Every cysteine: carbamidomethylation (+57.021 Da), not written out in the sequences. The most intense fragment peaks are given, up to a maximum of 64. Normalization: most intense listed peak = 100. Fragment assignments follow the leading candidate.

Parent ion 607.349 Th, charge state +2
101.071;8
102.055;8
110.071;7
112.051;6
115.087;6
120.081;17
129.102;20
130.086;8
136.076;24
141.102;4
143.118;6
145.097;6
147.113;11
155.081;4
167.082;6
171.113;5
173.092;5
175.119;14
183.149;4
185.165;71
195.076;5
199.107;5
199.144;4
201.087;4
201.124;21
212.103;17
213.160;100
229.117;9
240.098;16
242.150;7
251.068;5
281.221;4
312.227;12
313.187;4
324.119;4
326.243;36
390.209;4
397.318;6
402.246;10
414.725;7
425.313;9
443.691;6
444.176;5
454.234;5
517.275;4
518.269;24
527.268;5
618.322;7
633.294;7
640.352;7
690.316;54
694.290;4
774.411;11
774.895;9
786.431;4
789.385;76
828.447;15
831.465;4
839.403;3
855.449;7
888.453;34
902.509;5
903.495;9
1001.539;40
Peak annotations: 175.119 is y1, 390.209 is y4, 518.269 is y5, 633.294 is y6, 690.316 is y7, 789.385 is y8, 888.453 is y9, 1001.539 is y10, 213.160 is b2, 326.243 is b3, 425.313 is b4, 185.165 is a2, 397.318 is a4, 199.144 is internal VV, 312.227 is internal VLV, 101.071 is imm(Q)
Peptide: IVLVVGDQAGSR (high, 99%)
Formula: C52H92N16O17
Theoretical neutral mass: 1212.6826 Da
Explained intensity: 57%
Bond coverage: 8 of 11
Organism: Chlorella vulgaris
Precursor neutral mass: 1212.683 Da
Probably co-isolated: ANHGNAEYSVGVTDAGVR, 3+, precursor 606.29. Ions: 402.246 is y4, 517.275 is y5, 618.322 is y6, 694.290 is b7, 774.411 is y8

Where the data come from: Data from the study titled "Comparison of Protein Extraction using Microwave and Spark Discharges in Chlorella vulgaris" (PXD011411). Sample origin: Chlorella vulgaris. Sample conditions: material: whole cells; treatment: spark discharge; extract: pellet; time: directly processed. Protease for the digest: trypsin. The fragmentation method was HCD, and the measurements were made on Q Exactive.